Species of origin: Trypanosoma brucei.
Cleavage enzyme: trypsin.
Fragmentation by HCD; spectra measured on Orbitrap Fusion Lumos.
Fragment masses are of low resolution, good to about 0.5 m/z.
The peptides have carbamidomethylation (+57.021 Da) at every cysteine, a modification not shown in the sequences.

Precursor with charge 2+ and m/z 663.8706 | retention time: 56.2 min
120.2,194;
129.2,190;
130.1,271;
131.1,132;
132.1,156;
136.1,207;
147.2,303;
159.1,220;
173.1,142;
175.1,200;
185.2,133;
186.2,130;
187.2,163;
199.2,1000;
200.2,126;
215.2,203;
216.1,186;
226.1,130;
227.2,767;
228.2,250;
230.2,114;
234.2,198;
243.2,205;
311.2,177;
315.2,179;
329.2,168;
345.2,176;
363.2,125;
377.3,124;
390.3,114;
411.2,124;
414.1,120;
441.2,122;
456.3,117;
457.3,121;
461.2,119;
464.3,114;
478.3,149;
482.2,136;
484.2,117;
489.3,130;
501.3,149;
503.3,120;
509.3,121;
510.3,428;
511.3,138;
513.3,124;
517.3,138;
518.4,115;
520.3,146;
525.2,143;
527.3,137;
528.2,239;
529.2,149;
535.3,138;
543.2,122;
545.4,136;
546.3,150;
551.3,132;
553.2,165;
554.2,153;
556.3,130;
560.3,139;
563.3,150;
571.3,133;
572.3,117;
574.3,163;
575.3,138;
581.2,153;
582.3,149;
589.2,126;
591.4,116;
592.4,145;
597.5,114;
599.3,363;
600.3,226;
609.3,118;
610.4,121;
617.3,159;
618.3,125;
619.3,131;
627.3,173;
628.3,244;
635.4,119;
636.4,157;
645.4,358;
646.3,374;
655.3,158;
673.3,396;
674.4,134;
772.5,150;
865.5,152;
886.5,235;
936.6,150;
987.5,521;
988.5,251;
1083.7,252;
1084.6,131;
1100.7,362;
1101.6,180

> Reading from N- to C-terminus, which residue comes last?
Lysine (K)

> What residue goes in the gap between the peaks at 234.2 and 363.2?
A residue mass of 129.0, that of glutamate (E), matches the observed gap of 129.0.

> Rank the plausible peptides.
LLITNVYFESK (confidence 99%)

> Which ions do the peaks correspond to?
- 120.2: F immonium
- 129.2: y1-H2O
- 130.1: y1-NH3
- 136.1: Y immonium
- 147.2: y1
- 199.2: a2
- 227.2: b2
- 234.2: y2
- 345.2: y3-H2O
- 363.2: y3
- 510.3: y4
- 511.3: y4 iso1
- 673.3: y5
- 674.4: y5 iso1
- 772.5: y6
- 886.5: y7
- 987.5: y8
- 988.5: y8 iso1
- 1100.7: y9
- 1101.6: y9 iso1

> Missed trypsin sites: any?
No, none.

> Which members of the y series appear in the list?
y1, y2, y3, y4, y5, y6, y7, y8 and y9.

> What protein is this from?
RNA-editing ligase 1, mitochondrial (REL1, P86927), residues 425 to 435.

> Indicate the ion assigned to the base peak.
m/z 199.2 is due to a2, that is, the first 2 residues (LL), charge 1+, minus CO.